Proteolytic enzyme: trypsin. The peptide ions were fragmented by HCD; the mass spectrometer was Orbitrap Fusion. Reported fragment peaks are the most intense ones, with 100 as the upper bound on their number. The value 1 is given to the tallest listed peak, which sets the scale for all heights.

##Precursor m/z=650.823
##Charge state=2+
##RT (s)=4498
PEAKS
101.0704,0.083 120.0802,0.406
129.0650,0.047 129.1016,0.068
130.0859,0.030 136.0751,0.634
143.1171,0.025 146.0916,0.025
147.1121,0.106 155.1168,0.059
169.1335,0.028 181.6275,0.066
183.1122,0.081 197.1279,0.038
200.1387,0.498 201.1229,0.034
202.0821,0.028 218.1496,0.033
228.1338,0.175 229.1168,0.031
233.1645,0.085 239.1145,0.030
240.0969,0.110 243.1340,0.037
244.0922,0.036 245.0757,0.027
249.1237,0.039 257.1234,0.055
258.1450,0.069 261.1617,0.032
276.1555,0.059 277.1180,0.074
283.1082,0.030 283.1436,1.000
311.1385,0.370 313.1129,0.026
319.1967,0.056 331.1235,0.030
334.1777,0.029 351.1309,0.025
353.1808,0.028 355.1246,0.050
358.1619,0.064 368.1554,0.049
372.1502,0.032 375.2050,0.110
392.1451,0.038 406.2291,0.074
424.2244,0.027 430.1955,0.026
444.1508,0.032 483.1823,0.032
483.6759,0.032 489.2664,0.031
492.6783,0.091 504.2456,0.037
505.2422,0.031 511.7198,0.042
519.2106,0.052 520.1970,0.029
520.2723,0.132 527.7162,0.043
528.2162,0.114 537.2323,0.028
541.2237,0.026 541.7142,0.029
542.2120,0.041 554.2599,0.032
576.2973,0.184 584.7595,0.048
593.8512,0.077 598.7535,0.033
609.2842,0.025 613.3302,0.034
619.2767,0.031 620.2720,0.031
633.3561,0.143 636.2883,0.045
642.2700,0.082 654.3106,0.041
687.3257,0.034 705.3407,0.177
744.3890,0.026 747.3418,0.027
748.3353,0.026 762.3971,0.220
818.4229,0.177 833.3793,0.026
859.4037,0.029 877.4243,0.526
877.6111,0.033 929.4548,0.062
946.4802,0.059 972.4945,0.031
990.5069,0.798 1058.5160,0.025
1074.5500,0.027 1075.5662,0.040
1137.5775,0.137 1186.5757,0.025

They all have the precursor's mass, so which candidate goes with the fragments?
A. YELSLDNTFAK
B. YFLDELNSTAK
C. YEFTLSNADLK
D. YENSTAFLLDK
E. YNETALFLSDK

(B)
Ion matches (b and y): 3 for A, 12 for B, 4 for C, 2 for D and 2 for E.

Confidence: 0.99
Fragment matches: F immonium at 120.0802, y1-H2O at 129.1016, y1-NH3 at 130.0859, Y immonium at 136.0751, y1 at 147.1121, y2-H2O at 200.1387, y2-NH3 at 201.1229, int NS at 202.0821, y2 at 218.1496, int LD at 229.1168, int FL-CO at 233.1645, int EL at 243.1340, int DE at 245.0757, int FL at 261.1617, a2 at 283.1436, b2 at 311.1385, y3 at 319.1967, int LDE at 358.1619, y4 at 406.2291, b3 at 424.2244, y5 at 520.2723, y6 at 633.3561, y7-H2O at 744.3890, y7 at 762.3971, y8 at 877.4243, y9-H2O at 972.4945, y9 at 990.5069, y10 at 1137.5775
Likely interfering peptide: NLFEDQQQQLESNVEK [z=3] - b2 at 228.1338, y2 at 276.1555, b3 at 375.2050, y4 at 489.2664, b4 at 504.2456, y5 at 576.2973, y6 at 705.3407, y7 at 818.4229, y8 at 946.4802